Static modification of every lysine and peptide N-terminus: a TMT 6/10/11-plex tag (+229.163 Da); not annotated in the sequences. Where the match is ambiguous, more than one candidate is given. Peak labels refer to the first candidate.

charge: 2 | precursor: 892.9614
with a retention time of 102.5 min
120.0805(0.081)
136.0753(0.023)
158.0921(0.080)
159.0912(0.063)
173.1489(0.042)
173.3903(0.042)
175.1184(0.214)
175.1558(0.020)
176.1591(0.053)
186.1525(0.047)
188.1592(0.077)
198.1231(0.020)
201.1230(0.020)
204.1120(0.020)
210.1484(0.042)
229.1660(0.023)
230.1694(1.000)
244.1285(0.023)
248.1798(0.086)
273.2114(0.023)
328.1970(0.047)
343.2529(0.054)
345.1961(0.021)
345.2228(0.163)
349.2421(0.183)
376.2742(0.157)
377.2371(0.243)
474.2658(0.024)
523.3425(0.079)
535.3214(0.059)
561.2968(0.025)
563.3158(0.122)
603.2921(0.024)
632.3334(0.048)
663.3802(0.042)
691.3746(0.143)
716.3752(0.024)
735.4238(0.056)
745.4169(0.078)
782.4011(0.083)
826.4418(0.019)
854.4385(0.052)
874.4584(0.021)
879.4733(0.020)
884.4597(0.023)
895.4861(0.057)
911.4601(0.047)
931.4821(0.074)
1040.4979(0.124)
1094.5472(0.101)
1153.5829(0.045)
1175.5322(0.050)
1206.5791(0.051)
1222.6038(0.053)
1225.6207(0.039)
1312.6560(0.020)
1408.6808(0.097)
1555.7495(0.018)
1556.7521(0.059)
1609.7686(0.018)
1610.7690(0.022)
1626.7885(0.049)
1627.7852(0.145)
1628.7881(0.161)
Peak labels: imm F at 120.08, imm Y at 136.08, y1-17 at 158.09, imm W at 159.09, y1 at 175.12, whole tag at 230.17, y3-17 at 328.20, y3 at 345.22, a1 at 349.24, b1 at 377.24, y4 at 474.27, a2 at 535.32, y5 at 561.30, b2 at 563.32, y11-17^2 at 603.29, y6 at 632.33, a3 at 663.38, b3 at 691.37, y7 at 745.42, a4 at 826.44, b4 at 854.44, y8 at 874.46, b5 at 911.46, y9 at 931.48, b6 at 1040.50, y10 at 1094.55, b7 at 1153.58, y11 at 1222.60, y12 at 1408.68
Top hit: FWQYGELASEGLR
Probability: 99%
Molecular formula: C80[13C]4H122N19[15N]O23; Calculated monoisotopic mass: 1783.9096 Da; Error: -0.8 ppm; Intensity explained: 65%; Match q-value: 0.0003; Protein match: Spondin-1 (Dmel\CG17739, Q7K3Y9); Location: 228-240; Species: Drosophila melanogaster

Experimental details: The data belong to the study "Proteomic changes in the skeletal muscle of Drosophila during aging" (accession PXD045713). This sample is of Drosophila melanogaster origin. The sample was digested using trypsin. Spectra from Orbitrap Fusion, fragmentation method HCD.